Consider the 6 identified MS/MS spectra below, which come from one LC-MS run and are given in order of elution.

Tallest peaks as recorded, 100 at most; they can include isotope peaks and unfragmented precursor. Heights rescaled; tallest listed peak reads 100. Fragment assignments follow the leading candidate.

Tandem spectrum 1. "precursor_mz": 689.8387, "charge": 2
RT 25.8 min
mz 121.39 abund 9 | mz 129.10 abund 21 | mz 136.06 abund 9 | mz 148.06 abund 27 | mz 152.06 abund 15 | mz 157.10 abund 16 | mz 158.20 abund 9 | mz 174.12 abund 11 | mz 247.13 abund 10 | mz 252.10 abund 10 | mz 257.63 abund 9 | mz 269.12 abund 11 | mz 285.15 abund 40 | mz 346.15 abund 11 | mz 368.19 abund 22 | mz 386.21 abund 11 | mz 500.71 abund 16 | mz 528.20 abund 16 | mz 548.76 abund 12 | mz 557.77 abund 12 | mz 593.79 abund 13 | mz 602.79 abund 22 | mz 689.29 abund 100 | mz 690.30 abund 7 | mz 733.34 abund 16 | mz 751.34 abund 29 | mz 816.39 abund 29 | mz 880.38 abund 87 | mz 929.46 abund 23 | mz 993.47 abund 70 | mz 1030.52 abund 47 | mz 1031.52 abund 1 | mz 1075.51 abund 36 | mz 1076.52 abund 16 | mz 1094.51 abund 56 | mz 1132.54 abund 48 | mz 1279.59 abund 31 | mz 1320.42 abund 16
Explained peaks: 148.06 y1 +E | 247.13 y2 +V | 751.34 y7 | 880.38 y8 +E | 993.47 y9 +I | 1094.51 y10 +T | 1279.59 y12 +GQ | 157.10 b2 +VG | 285.15 b3 +Q | 386.21 b4 +T | 1075.51 b10 | 1132.54 b11 +G | 733.34 y7-H2O | 929.46 y9-CH4SO | 602.79 y11-H2O++ | 368.19 b4-H2O | 557.77 b11-H2O++ | 129.10 a2 | 1076.52 b10 isotope
Proposed peptide: VGQTIERM[Oxidation]GSGVE (very strong)
Mods: oxidation on M8 | Elemental formula: C55H95N17O22S | Precursor mass error: +5.1 ppm | Source protein: Heterogeneous nuclear ribonucleoprotein M (HNRNPM, P52272)

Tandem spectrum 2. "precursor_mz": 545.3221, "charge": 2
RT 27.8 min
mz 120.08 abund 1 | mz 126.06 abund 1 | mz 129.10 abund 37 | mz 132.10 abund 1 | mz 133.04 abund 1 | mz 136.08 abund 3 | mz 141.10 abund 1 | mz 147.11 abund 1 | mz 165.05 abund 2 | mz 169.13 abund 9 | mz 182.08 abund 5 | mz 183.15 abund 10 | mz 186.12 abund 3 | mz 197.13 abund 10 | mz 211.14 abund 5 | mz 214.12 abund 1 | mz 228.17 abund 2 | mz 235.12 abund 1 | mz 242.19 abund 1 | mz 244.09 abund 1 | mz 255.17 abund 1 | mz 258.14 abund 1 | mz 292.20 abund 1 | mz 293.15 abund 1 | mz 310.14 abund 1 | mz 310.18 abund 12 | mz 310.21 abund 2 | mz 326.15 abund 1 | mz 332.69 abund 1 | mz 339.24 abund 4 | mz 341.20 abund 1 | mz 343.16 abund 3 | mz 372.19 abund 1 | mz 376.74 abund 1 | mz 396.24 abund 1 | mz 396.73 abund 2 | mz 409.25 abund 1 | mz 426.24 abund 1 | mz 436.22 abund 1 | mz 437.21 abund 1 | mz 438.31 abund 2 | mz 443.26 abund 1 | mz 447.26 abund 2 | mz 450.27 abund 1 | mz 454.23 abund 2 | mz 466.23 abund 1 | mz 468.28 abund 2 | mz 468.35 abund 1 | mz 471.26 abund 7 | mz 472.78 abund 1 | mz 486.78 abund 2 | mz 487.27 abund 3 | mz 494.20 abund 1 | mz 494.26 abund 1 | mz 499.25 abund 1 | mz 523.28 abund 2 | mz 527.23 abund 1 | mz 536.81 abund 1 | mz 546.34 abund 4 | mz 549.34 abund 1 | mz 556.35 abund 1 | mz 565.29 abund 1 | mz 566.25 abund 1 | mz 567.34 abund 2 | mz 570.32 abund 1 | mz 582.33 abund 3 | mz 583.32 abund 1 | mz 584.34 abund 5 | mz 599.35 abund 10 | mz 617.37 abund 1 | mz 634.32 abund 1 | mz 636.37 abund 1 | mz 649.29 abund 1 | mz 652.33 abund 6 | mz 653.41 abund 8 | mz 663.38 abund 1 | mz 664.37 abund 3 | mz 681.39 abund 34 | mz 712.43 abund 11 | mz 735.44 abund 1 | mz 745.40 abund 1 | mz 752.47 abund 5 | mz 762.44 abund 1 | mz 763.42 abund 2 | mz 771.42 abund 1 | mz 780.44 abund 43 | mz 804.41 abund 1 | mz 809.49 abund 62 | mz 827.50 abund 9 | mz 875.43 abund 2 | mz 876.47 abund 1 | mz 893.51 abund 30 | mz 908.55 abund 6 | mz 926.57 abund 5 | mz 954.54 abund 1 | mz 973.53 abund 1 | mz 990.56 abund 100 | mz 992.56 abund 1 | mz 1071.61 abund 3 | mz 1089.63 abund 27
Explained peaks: 182.08 y1 +Y | 310.18 y2 +K | 409.25 y3 +V | 523.28 y4 +N | 652.33 y5 +E | 893.51 y7 +LK | 447.26 y7++ | 990.56 y8 +P | 197.13 b2 +VP | 310.21 b3 +L | 438.31 b4 +K | 681.39 b6 +EN | 341.20 b6++ | 908.55 b8 +VK | 293.15 y2-NH3 | 634.32 y5-H2O | 973.53 y8-NH3 | 486.78 y8-H2O++ | 487.27 y8-NH3++ | 292.20 b3-H2O | 211.14 b4-NH3++ | 549.34 b5-H2O | 663.38 b6-H2O | 664.37 b6-NH3 | 332.69 b6-NH3++ | 762.44 b7-H2O | 169.13 a2 | 536.81 prec-NH3++ | 1089.63 prec | 186.12 NV-CO internal | 214.12 NV internal | 228.17 VK internal | 242.19 LK internal | 244.09 EN internal | 258.14 KE internal | 339.24 PLK internal | 343.16 ENV internal | 372.19 KEN internal | 468.28 PLKE internal | 471.26 KENV internal | 582.33 PLKEN internal | 136.08 imm(Y)
Proposed peptide: VPLKENVKY (very strong)
Mods: none | Elemental formula: C51H84N12O14 | Precursor mass error: +6.1 ppm | Source protein: E3 ubiquitin-protein ligase MYCBP2 (MYCBP2, O75592)

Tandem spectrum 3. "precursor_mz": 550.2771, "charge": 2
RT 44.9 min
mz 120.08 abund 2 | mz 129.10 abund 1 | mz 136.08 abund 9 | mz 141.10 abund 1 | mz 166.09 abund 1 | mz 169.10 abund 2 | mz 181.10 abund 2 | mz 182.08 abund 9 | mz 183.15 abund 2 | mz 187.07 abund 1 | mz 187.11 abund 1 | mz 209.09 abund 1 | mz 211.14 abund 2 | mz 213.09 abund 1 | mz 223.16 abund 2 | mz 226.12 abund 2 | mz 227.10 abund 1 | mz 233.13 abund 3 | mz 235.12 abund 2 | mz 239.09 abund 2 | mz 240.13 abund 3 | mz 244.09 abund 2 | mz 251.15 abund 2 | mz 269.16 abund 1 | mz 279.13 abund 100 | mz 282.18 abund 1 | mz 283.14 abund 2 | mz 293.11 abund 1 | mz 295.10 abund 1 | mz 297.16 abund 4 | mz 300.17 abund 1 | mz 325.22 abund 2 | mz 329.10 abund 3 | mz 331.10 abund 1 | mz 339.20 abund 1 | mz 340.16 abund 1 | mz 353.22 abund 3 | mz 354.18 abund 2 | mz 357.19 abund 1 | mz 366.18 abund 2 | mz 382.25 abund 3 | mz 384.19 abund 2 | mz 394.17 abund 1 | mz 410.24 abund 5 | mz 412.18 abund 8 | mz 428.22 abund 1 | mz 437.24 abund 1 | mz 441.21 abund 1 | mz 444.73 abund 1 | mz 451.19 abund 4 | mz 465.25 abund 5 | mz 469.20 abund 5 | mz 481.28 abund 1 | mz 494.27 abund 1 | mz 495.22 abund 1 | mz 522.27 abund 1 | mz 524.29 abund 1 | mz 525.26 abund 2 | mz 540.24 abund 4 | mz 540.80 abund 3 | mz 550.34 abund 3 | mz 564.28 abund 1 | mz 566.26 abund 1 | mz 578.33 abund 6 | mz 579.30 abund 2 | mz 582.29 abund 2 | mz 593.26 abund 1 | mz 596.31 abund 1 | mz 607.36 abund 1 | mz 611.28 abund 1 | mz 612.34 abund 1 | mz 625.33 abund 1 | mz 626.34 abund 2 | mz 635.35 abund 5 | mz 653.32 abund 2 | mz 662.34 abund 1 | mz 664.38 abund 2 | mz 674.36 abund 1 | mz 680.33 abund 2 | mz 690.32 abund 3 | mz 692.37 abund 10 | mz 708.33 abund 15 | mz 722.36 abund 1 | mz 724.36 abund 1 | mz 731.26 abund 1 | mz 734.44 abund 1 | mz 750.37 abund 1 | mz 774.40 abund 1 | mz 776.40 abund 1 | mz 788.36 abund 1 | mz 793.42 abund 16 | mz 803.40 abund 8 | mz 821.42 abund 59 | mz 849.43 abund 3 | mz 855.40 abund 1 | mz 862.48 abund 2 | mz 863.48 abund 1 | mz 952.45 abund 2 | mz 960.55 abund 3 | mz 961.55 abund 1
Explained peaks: 182.08 y1 +Y | 279.13 y2 +P | 593.26 y6 | 690.32 y7 +P | 211.14 b2 +LP | 282.18 b3 +A | 353.22 b4 +A | 410.24 b5 +G | 578.33 b7 +PA | 635.35 b8 +G | 692.37 b9 +G | 821.42 b10 +E | 674.36 b9-H2O | 803.40 b10-H2O | 183.15 a2 | 325.22 a4 | 382.25 a5 | 550.34 a7 | 607.36 a8 | 664.38 a9 | 793.42 a10 | 141.10 PA-CO internal | 169.10 PA internal | 187.07 GE internal | 209.09 EP-H2O internal | 226.12 AGP internal | 227.10 EP internal | 240.13 PAA internal | 244.09 GGE internal | 283.14 GPAG internal | 297.16 PAAG internal | 412.18 PAGGE internal | 465.25 PAAGPA internal | 136.08 imm(Y)
Proposed peptide: LPAAGPAGGEPY (very strong)
Mods: none | Elemental formula: C50H74N12O16 | Precursor mass error: +4.6 ppm | Source protein: Nibrin (NBN, O60934)

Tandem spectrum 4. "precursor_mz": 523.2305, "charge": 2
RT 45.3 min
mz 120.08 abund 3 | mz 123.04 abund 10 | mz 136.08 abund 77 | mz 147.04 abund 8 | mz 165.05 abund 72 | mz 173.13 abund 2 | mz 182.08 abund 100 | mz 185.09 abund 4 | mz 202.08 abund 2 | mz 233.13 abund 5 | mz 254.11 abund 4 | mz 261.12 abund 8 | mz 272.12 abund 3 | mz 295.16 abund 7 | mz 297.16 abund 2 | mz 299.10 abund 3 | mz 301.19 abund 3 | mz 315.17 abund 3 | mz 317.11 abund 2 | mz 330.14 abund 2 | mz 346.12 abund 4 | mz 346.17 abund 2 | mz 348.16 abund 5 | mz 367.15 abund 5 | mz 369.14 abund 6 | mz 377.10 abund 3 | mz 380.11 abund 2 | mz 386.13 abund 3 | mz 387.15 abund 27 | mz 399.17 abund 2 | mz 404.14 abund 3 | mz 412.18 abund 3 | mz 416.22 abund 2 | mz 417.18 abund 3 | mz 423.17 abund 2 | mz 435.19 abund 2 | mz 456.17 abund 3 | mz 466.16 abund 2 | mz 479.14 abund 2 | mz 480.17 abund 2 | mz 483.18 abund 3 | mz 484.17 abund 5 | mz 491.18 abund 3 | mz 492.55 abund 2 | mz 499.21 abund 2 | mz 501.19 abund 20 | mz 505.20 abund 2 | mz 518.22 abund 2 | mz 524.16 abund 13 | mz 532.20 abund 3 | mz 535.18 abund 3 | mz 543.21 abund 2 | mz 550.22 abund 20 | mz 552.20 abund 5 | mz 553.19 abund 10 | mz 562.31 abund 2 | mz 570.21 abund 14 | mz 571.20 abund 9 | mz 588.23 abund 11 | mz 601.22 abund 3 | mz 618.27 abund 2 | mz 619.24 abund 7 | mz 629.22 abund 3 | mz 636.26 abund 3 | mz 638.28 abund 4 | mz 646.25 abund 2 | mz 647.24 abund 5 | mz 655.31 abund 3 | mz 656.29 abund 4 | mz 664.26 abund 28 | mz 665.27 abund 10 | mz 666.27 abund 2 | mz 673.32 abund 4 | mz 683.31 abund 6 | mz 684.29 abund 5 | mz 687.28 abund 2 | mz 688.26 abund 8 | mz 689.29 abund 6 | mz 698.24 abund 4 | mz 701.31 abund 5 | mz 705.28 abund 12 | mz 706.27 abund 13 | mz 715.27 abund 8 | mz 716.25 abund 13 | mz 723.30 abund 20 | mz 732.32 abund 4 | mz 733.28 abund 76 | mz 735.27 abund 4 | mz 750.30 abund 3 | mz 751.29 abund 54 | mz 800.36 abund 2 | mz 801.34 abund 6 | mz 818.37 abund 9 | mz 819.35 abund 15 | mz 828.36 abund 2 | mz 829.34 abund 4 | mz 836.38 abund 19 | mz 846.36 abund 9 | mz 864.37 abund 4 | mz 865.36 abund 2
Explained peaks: 182.08 y1 +Y | 295.16 y2 +L | 261.12 b2 +YP | 348.16 b3 +S | 435.19 b4 +S | 550.22 b5 +D | 664.26 b6 +N | 751.29 b7 +S | 864.37 b8 +L | 865.36 y8-NH3 | 330.14 b3-H2O | 417.18 b4-H2O | 532.20 b5-H2O | 646.25 b6-H2O | 647.24 b6-NH3 | 733.28 b7-H2O | 846.36 b8-H2O | 233.13 a2 | 636.26 a6 | 723.30 a7 | 836.38 a8 | 185.09 PS internal | 202.08 NS internal | 254.11 PSS-H2O internal | 272.12 PSS internal | 297.16 NSL-H2O internal | 299.10 SDN-H2O internal | 315.17 NSL internal | 317.11 SDN internal | 387.15 PSSD internal | 404.14 SSDN internal | 501.19 PSSDN internal | 588.23 PSSDNS internal | 136.08 imm(Y)
Proposed peptide: YPSSDNSLY (strong)
Mods: none | Elemental formula: C46H64N10O18 | Precursor mass error: +6.2 ppm | Source protein: Protein max (MAX, P61244)

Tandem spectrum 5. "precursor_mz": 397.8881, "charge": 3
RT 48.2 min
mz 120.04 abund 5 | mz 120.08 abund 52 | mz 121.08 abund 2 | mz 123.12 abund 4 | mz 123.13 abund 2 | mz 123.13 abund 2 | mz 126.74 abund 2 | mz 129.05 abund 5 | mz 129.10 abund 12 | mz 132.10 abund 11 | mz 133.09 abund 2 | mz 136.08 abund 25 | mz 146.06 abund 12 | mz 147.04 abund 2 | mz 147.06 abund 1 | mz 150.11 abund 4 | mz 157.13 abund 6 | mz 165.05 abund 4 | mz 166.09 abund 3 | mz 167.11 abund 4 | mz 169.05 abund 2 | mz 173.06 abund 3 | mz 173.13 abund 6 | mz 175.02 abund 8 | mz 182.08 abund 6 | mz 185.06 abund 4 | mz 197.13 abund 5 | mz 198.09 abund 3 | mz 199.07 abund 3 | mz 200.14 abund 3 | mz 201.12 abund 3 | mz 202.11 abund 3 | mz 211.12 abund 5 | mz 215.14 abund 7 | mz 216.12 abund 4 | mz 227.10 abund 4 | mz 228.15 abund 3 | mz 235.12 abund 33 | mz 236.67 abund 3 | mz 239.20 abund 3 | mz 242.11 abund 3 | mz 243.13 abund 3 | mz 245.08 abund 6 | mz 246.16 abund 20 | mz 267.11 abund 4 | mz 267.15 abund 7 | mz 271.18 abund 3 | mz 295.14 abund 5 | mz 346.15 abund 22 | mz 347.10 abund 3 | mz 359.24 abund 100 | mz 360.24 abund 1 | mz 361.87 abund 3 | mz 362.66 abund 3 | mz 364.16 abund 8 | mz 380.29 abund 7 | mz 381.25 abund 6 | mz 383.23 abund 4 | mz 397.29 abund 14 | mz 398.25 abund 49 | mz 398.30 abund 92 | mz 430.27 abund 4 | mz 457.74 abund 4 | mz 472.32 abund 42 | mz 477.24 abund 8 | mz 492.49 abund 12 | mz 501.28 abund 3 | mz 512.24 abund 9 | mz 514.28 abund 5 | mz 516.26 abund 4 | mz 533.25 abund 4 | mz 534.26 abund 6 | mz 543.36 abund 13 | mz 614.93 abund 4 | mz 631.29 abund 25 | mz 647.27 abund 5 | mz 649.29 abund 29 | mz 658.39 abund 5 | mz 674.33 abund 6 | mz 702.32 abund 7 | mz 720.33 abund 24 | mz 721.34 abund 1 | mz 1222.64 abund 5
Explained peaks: 132.10 y1 +L | 359.24 y3 +AR | 472.32 y4 +I | 236.67 y4++ | 543.36 y5 +A | 658.39 y6 +D | 235.12 b2 +HP | 364.16 b3 +E | 477.24 b4 +I | 534.26 b5 +G | 649.29 b6 +D | 720.33 b7 +A | 271.18 y2-NH3 | 346.15 b3-H2O | 516.26 b5-H2O | 631.29 b6-H2O | 702.32 b7-H2O | 173.06 GD internal | 215.14 EI-CO internal | 227.10 PE internal | 228.15 AR internal | 243.13 EI internal | 512.24 PEIGD internal | 360.24 y3 isotope | 721.34 b7 isotope
Proposed peptide: HPEIGDAIARL (very strong)
Mods: none | Elemental formula: C52H86N16O16 | Precursor mass error: +1.4 ppm | Source protein: Farnesyl pyrophosphate synthase (FDPS, P14324)

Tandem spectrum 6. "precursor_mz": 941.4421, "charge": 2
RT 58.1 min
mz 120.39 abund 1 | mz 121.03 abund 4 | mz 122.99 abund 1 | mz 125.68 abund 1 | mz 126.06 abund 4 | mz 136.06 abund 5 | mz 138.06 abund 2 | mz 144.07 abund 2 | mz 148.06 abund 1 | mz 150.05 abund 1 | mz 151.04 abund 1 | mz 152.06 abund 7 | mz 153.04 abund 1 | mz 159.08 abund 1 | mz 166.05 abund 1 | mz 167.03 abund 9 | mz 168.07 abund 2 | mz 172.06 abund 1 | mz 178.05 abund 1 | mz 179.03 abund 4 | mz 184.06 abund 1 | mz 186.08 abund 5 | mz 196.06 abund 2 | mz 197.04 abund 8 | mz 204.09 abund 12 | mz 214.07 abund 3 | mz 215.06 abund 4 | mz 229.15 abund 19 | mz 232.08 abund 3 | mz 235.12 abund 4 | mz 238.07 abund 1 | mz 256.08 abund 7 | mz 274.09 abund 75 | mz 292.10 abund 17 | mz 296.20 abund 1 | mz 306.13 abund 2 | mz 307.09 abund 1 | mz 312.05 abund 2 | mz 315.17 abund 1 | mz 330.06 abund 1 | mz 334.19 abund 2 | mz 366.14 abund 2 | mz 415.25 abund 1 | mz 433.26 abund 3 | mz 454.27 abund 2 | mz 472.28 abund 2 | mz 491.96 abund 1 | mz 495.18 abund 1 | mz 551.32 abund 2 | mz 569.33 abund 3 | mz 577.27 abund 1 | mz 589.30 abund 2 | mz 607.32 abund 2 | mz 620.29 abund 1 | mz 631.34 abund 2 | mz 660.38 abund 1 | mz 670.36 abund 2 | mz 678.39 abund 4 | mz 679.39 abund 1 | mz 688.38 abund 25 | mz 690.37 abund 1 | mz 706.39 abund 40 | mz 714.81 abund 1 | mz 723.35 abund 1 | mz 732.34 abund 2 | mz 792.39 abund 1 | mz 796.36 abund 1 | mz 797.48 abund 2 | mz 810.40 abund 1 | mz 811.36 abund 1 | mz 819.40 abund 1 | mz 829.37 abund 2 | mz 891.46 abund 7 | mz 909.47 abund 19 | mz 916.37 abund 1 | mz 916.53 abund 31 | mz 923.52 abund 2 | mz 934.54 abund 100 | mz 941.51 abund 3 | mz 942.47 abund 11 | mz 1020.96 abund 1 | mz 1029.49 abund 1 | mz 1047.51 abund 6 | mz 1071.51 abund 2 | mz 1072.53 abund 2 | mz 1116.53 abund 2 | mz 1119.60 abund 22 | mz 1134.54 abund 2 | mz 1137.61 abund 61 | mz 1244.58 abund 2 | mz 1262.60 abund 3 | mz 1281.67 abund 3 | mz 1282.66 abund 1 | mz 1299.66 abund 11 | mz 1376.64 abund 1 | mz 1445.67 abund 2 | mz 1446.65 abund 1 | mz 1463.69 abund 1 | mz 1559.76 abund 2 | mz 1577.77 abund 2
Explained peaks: 148.06 y1 +E | 306.13 y3 +TG | 620.29 y6 +NSI | 235.12 b2 +HP | 577.27 b5 +QDV | 690.37 b6 +I | 819.40 b7 +E | 1047.51 b9 +DL | 1134.54 b10 +S | 1262.60 b11 +Q | 1376.64 b12 +N | 1463.69 b13 +S | 732.34 b13++ | 1029.49 b9-H2O | 1116.53 b10-H2O | 1244.58 b11-H2O | 1445.67 b13-H2O | 1446.65 b13-NH3 | 723.35 b13-H2O++ | 1559.76 b14-NH3
Proposed peptide: HPQDVIEDLSQNSITGE (strong)
Mods: none | Elemental formula: C78H124N22O32 | Precursor mass error: -2.9 ppm | Source protein: Solute carrier family 12 member 6 (SLC12A6, Q9UHW9)

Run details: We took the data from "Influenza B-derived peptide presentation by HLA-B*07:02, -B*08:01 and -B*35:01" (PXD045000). Sample: Homo sapiens. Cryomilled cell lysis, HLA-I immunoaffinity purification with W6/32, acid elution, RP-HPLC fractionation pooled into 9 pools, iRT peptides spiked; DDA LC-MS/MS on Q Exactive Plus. Conditions of this sample: strain: C1R.B*35:01; material: B-lymphoblastoid cells; genotype: transfected with HLA-B*35:01; treatment: uninfected; extract: HLA class I peptides immunopurified with W6/32 antibody; fraction: pool 2. The samples were not digested with a protease.